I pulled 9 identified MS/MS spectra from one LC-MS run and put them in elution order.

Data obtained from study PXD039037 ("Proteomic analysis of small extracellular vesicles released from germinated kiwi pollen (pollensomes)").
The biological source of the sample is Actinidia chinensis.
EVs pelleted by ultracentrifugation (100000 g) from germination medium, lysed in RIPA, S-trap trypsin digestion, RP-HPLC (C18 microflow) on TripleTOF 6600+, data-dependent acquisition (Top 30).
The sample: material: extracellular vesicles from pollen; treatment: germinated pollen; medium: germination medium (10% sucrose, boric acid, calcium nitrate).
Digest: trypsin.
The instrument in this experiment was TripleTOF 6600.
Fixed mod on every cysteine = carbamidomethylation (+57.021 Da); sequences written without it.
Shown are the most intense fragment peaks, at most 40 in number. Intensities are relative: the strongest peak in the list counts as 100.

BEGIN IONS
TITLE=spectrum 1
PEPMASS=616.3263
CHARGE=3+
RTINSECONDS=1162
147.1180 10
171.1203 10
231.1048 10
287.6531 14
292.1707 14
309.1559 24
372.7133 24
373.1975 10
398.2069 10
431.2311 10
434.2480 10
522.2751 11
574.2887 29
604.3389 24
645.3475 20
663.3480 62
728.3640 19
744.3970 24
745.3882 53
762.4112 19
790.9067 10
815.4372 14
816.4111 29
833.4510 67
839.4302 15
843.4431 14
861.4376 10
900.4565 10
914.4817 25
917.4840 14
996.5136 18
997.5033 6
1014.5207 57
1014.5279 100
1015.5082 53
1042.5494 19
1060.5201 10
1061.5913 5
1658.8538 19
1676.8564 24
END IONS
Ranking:
* VAPPPAAASAPTAQPTQGSK (0.90)
Molecular formula: C80H131N23O27 | Theoretical neutral mass: 1845.9585 Da
Fragment annotation:
- 833.4510: b10
- 1014.5207: y10
- 745.3882: y7
- 816.4111: y8
- 744.3970: b9-H2O
- 1676.8564: y18
- 604.3389: b7
- 728.3640: y7-NH3
- 762.4112: b9
- 1658.8538: y18-H2O
- 996.5136: y10-H2O
- 815.4372: b10-H2O
- 917.4840: y9
- 373.1975: y7++
- 900.4565: y9-NH3
- 997.5033: y10-NH3

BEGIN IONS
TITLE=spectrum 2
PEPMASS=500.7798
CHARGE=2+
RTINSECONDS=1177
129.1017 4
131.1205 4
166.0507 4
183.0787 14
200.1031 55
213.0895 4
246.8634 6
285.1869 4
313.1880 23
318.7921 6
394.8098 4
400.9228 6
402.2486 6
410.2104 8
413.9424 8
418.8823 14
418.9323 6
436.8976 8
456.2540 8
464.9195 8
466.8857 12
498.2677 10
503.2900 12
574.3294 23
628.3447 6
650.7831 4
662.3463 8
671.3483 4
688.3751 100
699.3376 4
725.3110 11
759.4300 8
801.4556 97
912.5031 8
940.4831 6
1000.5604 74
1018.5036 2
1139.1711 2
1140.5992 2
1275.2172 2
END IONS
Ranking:
* AQINATLNR (0.99)
Molecular formula: C41H73N15O14 | Theoretical neutral mass: 999.5461 Da
Fragment annotation:
- 688.3751: y6
- 801.4556: y7
- 1000.5604: precursor
- 200.1031: b2
- 313.1880: b3
- 574.3294: y5
- 183.0787: b2-NH3
- 503.2900: y4
- 498.2677: b5
- 912.5031: y8-NH3
- 410.2104: b4-NH3
- 456.2540: y8-H2O++
- 402.2486: y3
- 285.1869: a3
- 671.3483: y6-NH3

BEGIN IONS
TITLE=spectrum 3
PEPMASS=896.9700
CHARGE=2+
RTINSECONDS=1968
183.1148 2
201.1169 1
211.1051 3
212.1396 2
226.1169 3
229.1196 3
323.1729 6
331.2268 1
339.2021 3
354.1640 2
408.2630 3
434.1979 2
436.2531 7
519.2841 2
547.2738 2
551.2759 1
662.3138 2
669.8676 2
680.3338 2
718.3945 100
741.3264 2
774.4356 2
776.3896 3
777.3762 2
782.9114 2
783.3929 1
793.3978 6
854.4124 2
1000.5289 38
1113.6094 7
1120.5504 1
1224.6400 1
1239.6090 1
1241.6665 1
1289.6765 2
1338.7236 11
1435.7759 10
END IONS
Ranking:
* EVEPPQIPEDLNTAIK (0.90)
Molecular formula: C79H129N19O28 | Theoretical neutral mass: 1791.9254 Da
Fragment annotation:
- 718.3945: y13++
- 1000.5289: y9
- 1338.7236: y12
- 1435.7759: y13
- 436.2531: int PPQI
- 1113.6094: y10
- 793.3978: b7
- 323.1729: int PPQ
- 211.1051: b2-H2O
- 226.1169: int PQ
- 339.2021: int PQI
- 229.1196: b2
- 776.3896: b7-NH3
- 680.3338: b6
- 774.4356: y7
- 662.3138: b6-H2O
- 669.8676: y12++
- 782.9114: y14++
- 1224.6400: y11-NH3
- 1241.6665: y11

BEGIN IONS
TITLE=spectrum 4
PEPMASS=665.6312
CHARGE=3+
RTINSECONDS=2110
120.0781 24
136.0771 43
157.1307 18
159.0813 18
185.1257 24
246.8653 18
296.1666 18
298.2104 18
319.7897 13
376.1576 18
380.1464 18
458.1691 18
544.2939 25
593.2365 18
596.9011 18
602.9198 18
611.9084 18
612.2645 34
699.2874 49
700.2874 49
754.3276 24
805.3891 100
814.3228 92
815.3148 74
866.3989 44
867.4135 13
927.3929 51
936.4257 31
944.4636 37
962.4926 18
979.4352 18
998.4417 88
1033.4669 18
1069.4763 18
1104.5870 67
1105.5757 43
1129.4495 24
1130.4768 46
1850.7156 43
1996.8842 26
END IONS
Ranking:
* LSQTCYLMALDSCYNR (0.90)
Molecular formula: C83H131N23O28S3 | Theoretical neutral mass: 1993.8696 Da
Fragment annotation:
- 814.3228: y6
- 998.4417: y8
- 927.3929: y7
- 699.2874: y5
- 866.3989: b7
- 136.0771: immonium Y
- 612.2645: y4
- 979.4352: b8-H2O

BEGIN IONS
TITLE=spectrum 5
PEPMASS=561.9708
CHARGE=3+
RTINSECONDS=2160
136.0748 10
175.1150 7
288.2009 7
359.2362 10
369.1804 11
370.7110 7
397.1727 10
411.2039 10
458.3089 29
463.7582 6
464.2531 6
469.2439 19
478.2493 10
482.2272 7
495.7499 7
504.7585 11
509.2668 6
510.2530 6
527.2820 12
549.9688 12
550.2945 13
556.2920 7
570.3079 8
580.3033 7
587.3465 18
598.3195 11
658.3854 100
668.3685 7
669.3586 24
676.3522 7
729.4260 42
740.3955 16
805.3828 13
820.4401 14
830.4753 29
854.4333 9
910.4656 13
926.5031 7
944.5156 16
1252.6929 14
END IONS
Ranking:
* QADVIAAANTAAEVALR (0.99)
Molecular formula: C71H122N22O25 | Theoretical neutral mass: 1682.8951 Da
Fragment annotation:
- 658.3854: y6
- 729.4260: y7
- 458.3089: y4
- 830.4753: y8
- 669.3586: b7
- 587.3465: y5
- 740.3955: b8
- 944.5156: y9
- 1252.6929: y13-H2O
- 527.2820: b5
- 598.3195: b6
- 397.1727: b4-NH3
- 359.2362: y3
- 854.4333: b9
- 570.3079: y12-H2O++
- 556.2920: precursor-NH3+++
- 288.2009: y2
- 580.3033: b6-H2O
- 926.5031: y9-H2O
- 510.2530: b5-NH3
- 463.7582: y9-H2O++
- 464.2531: y9-NH3++
- 509.2668: b5-H2O

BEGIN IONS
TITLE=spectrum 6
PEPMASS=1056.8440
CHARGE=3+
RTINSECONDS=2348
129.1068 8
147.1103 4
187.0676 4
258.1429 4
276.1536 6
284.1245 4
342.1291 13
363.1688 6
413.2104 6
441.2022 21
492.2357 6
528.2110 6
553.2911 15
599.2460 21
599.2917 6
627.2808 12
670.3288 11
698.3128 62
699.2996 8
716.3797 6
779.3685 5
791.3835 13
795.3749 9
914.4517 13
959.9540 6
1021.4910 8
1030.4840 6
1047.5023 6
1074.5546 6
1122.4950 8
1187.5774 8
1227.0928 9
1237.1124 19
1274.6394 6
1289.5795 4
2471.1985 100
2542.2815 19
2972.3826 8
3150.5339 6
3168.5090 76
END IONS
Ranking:
* VPDEWAPPETKPYTPGENLQQWLTDEK (0.99)
Molecular formula: C144H210N34O47 | Theoretical neutral mass: 3167.5088 Da
Fragment annotation:
- 2471.1985: y21
- 3168.5090: precursor
- 698.3128: b6
- 441.2022: b4
- 599.2460: int PDEWA
- 2542.2815: y22
- 342.1291: int PDE
- 791.3835: y6
- 627.2808: b5
- 795.3749: b7
- 1227.0928: y21-H2O++
- 1122.4950: b10
- 1187.5774: y20++
- 2972.3826: y25
- 276.1536: y2
- 492.2357: y4
- 528.2110: int PDEW
- 959.9540: y16++
- 1030.4840: y8-NH3
- 1047.5023: y8
- 1074.5546: y18++
- 1274.6394: y10
- 779.3685: y13++
- 147.1103: y1
- 258.1429: y2-H2O
- 284.1245: int PGE

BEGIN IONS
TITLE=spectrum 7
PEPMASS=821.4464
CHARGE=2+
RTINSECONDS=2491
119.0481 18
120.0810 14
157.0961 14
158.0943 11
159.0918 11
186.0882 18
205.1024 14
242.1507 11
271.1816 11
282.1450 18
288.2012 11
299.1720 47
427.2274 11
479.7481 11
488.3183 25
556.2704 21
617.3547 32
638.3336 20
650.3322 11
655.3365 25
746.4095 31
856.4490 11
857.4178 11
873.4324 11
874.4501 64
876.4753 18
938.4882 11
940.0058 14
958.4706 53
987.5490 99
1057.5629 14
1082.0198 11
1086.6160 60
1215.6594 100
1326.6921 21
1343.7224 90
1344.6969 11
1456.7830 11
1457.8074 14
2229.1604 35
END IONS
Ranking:
* NALQEVLQEESLLR (0.99)
Molecular formula: C70H120N20O25 | Theoretical neutral mass: 1640.8733 Da
Fragment annotation:
- 1215.6594: y10
- 987.5490: y8
- 1343.7224: y11
- 874.4501: y7
- 1086.6160: y9
- 299.1720: b3
- 617.3547: y5
- 746.4095: y6
- 488.3183: y4
- 655.3365: b6
- 556.2704: b5
- 1326.6921: y11-NH3
- 186.0882: b2
- 282.1450: b3-NH3
- 158.0943: a2
- 242.1507: int LQ
- 271.1816: a3
- 288.2012: y2
- 427.2274: b4
- 856.4490: y7-H2O
- 1456.7830: y12

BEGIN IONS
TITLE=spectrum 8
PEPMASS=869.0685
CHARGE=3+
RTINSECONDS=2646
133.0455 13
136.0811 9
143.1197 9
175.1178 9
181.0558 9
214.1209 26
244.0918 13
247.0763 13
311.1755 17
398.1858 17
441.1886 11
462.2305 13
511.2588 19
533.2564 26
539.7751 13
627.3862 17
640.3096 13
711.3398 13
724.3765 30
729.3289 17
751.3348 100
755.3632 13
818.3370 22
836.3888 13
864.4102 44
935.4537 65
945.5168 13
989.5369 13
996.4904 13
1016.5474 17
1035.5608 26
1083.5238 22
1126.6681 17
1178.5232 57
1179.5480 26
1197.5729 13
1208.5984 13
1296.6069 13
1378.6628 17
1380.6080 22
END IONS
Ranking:
* VNPWNIEATAEAMNEAISMADAEK (0.90)
Molecular formula: C110H173N29O40S2 | Theoretical neutral mass: 2604.1836 Da
Fragment annotation:
- 751.3348: y7
- 935.4537: y9
- 1178.5232: y11
- 864.4102: y8
- 724.3765: b6
- 214.1209: b2
- 533.2564: y5
- 1380.6080: y13
- 311.1755: b3
- 244.0918: int NE
- 640.3096: int PWNIE
- 836.3888: b7-NH3
- 1296.6069: b12

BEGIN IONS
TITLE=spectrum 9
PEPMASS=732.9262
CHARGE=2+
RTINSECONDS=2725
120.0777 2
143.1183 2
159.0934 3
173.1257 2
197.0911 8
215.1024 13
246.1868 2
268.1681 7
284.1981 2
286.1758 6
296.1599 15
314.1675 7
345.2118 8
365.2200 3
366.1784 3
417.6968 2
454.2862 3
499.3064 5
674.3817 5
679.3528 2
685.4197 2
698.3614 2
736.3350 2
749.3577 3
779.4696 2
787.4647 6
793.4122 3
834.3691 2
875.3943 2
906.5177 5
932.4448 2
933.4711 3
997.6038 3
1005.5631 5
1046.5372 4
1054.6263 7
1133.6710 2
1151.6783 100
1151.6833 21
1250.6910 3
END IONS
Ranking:
* (+42.01)-ATVPGPLIWEIVK (0.99)
Molecular formula: C71H113N15O18 | Theoretical neutral mass: 1463.8388 Da
Fragment annotation:
- 1151.6833: y10
- 296.1599: b3-H2O
- 215.1024: b2
- 197.0911: b2-H2O
- 1054.6263: y9
- 314.1675: b3
- 286.1758: a3
- 787.4647: y6
- 499.3064: y8++
- 674.3817: y5
- 997.6038: y8
- 159.0934: immonium W
- 365.2200: int PGPL
- 1133.6710: y10-H2O